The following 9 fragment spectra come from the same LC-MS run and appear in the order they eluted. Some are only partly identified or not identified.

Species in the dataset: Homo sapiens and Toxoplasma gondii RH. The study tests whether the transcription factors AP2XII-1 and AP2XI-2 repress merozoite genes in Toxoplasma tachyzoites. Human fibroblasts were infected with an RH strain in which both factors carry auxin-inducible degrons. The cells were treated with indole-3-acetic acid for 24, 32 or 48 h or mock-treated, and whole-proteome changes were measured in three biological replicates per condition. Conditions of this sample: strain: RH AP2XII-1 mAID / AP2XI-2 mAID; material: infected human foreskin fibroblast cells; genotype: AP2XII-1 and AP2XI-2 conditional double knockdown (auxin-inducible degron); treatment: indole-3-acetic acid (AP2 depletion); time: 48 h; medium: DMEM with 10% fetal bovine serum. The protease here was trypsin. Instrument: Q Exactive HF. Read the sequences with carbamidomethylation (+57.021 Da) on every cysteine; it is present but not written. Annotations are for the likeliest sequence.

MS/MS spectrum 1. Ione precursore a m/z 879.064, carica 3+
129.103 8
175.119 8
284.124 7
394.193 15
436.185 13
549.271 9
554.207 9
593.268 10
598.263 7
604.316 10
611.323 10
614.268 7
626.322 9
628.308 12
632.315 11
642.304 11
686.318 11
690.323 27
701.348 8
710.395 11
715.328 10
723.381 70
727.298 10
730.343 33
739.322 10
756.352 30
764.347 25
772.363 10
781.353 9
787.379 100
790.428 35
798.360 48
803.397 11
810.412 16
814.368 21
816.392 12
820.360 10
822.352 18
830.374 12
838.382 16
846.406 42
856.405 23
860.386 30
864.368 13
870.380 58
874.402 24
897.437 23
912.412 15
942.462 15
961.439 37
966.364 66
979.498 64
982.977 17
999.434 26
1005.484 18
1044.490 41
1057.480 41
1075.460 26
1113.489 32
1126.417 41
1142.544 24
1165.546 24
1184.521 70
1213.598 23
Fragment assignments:
y1	175.119
y5	593.268
y6	690.323
y7	787.379
y7^2+	394.193
y8	874.402
y9	961.439
y18^2+	912.412
b7	614.268
b8	715.328
y6-CH4SO	626.322
y7-CH4SO	723.381
y8-CH4SO	810.412
y8-H2O	856.405
y9-CH4SO	897.437
y10-CH4SO	1057.480
y17-NH3^2+	860.386
int PAD	284.124
ID: AASPADTTPSSVAGETACSSPPPSSM[Oxidation]R (0.90)

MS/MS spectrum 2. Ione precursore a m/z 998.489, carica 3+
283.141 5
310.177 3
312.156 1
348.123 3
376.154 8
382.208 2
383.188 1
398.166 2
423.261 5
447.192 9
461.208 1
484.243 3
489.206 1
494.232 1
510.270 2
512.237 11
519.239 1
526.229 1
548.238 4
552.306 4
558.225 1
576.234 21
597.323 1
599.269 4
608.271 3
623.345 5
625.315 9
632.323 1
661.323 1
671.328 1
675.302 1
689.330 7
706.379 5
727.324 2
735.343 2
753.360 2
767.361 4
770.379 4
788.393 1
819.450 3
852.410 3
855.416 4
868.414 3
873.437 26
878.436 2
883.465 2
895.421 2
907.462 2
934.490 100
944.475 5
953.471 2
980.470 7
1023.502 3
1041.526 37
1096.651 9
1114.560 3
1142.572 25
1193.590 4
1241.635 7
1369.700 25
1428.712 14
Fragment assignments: -
ID: unassigned
Part of the spectrum fits: QDPGQVGAVTPAPSGLEDQK, charge 2, m/z 997.50; its peaks: b4 398.166, y4 519.239, b5 526.229, y5 632.323, y8 873.437, y9 944.475, b10 953.471, y10 1041.526, y11 1142.572, y12 1241.635, y14 1369.700

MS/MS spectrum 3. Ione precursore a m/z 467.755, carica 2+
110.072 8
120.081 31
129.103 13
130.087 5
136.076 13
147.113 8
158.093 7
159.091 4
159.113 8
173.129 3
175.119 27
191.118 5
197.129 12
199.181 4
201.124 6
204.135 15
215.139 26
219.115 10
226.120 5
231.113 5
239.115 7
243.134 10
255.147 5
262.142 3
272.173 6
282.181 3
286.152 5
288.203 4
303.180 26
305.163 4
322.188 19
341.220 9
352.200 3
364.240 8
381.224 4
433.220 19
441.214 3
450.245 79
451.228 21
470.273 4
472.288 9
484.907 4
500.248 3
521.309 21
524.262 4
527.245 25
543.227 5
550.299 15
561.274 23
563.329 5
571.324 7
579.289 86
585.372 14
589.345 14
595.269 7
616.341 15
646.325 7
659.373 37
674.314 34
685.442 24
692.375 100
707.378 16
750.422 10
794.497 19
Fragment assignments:
y1	175.119
y3	303.180
y4	450.245
y5	579.289
y6	692.375
b2	243.134
y1-NH3	158.093
y3-NH3	286.152
y4-NH3	433.220
y5-H2O	561.274
a2	215.139
imm(F)	120.081
ID: ELLEFGAR (0.90)

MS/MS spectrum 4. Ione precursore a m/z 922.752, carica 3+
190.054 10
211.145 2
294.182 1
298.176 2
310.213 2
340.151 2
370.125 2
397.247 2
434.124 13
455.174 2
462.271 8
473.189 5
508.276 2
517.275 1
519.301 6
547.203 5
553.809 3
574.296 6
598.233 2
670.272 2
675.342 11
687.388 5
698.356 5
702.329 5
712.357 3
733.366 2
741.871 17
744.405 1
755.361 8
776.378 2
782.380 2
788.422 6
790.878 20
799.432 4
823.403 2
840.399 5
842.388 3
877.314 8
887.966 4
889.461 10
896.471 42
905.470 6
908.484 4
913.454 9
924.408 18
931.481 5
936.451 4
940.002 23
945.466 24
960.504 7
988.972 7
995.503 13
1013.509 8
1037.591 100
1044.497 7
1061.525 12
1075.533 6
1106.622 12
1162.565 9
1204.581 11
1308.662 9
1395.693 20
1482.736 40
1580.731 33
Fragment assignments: -
ID: none found

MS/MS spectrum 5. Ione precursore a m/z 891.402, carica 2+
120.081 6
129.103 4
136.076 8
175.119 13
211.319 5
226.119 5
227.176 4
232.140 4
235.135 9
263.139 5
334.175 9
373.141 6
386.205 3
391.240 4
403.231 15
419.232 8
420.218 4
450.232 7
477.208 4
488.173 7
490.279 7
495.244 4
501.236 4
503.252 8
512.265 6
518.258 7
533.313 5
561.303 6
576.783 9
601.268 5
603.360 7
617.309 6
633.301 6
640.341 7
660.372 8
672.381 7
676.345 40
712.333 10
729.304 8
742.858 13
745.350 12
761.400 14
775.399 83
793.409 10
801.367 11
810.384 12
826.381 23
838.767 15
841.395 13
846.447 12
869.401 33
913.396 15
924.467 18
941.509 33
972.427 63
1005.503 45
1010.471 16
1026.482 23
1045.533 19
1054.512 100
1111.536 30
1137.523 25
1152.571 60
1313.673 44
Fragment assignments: -
ID: not identified

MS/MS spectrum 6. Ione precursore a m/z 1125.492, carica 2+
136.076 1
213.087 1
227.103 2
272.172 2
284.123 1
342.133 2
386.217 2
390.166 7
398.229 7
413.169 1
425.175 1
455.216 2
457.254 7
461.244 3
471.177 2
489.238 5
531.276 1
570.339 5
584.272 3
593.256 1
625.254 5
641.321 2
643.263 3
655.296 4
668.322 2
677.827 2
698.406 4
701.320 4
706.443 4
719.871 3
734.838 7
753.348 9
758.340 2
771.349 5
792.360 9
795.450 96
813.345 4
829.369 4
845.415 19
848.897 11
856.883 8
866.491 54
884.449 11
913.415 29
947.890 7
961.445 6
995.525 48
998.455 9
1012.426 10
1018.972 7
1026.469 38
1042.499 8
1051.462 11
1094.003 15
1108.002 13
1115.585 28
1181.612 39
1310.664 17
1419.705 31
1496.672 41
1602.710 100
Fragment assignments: -
ID: no reliable match

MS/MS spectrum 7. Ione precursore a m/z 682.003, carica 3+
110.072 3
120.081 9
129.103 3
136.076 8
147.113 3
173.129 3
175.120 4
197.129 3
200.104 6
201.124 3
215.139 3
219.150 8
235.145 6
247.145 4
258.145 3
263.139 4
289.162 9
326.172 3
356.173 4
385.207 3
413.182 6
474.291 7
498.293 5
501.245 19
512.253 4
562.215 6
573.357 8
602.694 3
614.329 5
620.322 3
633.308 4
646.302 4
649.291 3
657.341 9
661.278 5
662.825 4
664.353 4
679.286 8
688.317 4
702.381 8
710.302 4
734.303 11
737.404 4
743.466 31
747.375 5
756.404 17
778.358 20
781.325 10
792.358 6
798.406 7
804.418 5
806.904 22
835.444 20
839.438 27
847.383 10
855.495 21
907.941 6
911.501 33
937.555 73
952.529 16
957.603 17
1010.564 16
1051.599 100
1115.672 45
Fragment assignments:
y1	147.113
y7	702.381
y8	839.438
y9	952.529
y10	1051.599
y15^2+	806.904
b2	201.124
y1-H2O	129.103
a2	173.129
int PSFDD	562.215
imm(H)	110.072
imm(F)	120.081
ID: VTCAPSFDDVLHDVAQAAK (0.80)
Another precursor seems to contribute: VFSATLGLVDIVK, charge 2, m/z 681.41; its peaks: b2 247.145, y4 474.291, y7 743.466, y9 957.603, y11 1115.672

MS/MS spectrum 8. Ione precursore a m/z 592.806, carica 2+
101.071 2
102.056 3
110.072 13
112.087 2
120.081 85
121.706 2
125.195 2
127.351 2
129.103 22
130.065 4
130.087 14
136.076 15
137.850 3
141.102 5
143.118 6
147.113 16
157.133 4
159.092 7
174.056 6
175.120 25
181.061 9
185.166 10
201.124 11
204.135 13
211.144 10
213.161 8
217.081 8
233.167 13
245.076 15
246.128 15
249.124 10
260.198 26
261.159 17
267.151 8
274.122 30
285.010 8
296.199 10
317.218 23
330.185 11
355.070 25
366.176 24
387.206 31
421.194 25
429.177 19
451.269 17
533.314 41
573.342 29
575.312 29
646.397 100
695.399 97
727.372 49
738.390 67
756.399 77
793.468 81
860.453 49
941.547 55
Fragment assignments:
y1	147.113
y2	260.198
y4	533.314
y5	646.397
y6	793.468
b2	245.076
y1-H2O	129.103
y1-NH3	130.087
a1	102.056
a2	217.081
int LCL	387.206
int FLC	421.194
imm(F)	120.081
ID: EDFFLCLLK (0.90)

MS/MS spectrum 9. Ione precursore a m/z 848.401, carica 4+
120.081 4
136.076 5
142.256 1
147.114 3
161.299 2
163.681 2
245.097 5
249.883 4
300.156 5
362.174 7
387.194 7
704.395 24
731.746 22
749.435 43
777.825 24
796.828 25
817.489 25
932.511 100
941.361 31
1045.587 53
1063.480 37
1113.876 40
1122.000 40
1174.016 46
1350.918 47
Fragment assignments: -
ID: unknown